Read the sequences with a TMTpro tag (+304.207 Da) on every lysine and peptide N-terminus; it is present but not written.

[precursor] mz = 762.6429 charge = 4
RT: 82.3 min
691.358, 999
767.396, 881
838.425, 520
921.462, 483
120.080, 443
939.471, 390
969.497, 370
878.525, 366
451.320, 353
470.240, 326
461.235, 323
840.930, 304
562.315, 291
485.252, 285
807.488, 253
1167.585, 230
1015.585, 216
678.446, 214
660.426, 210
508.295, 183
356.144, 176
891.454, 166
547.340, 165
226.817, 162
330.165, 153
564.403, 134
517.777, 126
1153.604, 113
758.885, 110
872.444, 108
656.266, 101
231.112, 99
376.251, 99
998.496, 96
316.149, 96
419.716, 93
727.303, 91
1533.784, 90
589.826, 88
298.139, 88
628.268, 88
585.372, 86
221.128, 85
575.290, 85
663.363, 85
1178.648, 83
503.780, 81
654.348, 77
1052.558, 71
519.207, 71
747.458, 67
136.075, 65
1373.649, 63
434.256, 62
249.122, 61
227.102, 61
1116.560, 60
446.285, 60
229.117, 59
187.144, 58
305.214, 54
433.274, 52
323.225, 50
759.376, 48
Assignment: AGEEFTIDVTFPEEYHAENLK (99%)
Molecular formula: C126[13C]14H209N27[15N]4O44; Theoretical neutral mass: 3046.5421 Da; Matched intensity: 73%; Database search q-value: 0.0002; Observed mass: 3046.542 Da
Peaks accounted for:
y1 451.320
y2 564.403
y3 678.446
y4 807.488
y5 878.525
y6 1015.585
y6²⁺ 508.295
y7 1178.648
y7²⁺ 589.826
y8²⁺ 654.348
y10 1533.784
y10²⁺ 767.396
y11²⁺ 840.930
y12²⁺ 891.454
y14²⁺ 998.496
b1 376.251
b2 433.274
b3 562.315
b4 691.358
b5 838.425
b6 939.471
b7 1052.558
b8 1167.585
y10-NH3²⁺ 758.885
b6-H2O 921.462
a4 663.363
int(FT-CO) 221.128
int(PE) 227.102
int(ID) 229.117
int(FT-H2O) 231.112
int(FT) 249.122
int(DVT-H2O) 298.139
int(DVT) 316.149
int(TID) 330.165
int(PEE) 356.144
int(PEEY) 519.207
int(PEEYH) 656.266
int(PEEYHA) 727.303
imm. F 120.080
imm. Y 136.075
intact tag 305.214

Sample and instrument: Peptides were produced with trypsin as the protease. Acquisition instrument: Orbitrap Fusion Lumos.